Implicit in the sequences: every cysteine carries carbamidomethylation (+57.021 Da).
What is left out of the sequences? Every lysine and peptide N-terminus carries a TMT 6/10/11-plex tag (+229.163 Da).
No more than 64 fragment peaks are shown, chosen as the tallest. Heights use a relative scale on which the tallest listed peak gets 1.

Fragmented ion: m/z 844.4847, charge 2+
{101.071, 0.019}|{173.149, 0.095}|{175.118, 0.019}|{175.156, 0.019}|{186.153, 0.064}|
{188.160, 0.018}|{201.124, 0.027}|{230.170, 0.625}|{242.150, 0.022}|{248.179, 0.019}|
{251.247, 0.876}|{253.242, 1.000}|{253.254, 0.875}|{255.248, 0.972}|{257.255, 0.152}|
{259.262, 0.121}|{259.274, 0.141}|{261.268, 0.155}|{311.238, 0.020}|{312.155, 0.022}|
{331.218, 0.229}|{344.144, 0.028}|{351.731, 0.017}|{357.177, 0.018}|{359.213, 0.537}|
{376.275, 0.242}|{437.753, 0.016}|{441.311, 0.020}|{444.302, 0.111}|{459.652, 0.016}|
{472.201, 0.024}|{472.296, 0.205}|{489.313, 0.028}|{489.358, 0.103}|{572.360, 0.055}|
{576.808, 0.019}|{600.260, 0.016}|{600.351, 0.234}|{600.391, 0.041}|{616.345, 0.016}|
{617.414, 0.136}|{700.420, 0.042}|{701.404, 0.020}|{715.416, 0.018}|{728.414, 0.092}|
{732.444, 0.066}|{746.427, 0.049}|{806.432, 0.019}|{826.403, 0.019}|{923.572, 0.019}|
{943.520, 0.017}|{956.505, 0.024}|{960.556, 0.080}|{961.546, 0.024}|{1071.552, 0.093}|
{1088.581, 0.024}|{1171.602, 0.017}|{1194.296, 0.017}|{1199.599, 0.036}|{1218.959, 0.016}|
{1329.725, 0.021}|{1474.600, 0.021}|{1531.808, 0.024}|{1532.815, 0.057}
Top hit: EIQQN(deam)LDQIK, probability 90%
Mods: deamidation on N5; Monoisotopic mass: 1686.9558 Da; Precursor error: -0.6 ppm; Explained intensity: 37%; Bonds covered: 8 of 9; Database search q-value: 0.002; Protein match: Vitellogenin (MGAL_10B083961, A0A8B6F3S5); Location: 1932-1941
Peak assignments: 376.275 y1, 489.358 y2, 617.414 y3, 732.444 y4, 960.556 y6, 359.213 b1, 472.296 b2, 600.351 b3, 728.414 b4, 1071.552 b7, 1199.599 b8, 600.391 y3-NH3, 715.416 y4-NH3, 943.520 y6-NH3, 331.218 a1, 444.302 a2, 572.360 a3, 700.420 a4, 344.144 N(deam)LD internal, 357.177 QN(deam)L internal, 472.201 QN(deam)LD internal, 101.071 Q immonium, 230.170 cleaved tag

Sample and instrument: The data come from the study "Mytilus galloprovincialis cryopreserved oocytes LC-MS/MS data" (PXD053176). The sample under study is from Mytilus galloprovincialis. Sample details: material: oocytes; multiplexed conditions: seawater control, DMSO 1.5 M, ethylene glycol 1.5 M, each cryoprotectant with flash freezing or monitored slow freezing; fraction: 3. The digestion used trypsin. MS instrument: LTQ Orbitrap Elite.